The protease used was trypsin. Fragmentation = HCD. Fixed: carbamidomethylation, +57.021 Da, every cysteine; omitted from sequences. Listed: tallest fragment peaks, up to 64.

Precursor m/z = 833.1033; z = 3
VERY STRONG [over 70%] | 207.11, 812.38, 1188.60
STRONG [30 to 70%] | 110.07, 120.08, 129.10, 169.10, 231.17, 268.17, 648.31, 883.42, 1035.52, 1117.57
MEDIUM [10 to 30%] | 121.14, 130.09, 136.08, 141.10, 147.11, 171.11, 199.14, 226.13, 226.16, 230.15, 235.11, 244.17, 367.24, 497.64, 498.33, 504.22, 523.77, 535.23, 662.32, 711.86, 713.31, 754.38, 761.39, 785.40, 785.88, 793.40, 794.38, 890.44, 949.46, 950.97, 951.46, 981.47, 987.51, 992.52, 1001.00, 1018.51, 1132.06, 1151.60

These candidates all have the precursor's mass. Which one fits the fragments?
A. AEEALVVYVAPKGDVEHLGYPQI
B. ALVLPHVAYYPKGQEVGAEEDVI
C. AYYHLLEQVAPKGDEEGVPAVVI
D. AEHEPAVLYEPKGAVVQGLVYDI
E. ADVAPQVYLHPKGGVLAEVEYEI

AYYHLLEQVAPKGDEEGVPAVVI, option C. In terms of matched b and y ions, the counts are 1 for A, 1 for B, 12 for C, 0 for D and 0 for E.

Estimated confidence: 99%
Peak annotations:
- 110.07: immonium H
- 136.08: immonium Y
- 207.11: a2
- 231.17: y2
- 235.11: b2
- 268.17: internal VAP
- 367.24: internal VPAV
- 498.33: y5
- 535.23: b4
- 648.31: b5
- 761.39: b6
- 793.40: b14 2+
- 890.44: b7
- 950.97: b17 2+
- 1018.51: b8
- 1117.57: b9
- 1188.60: b10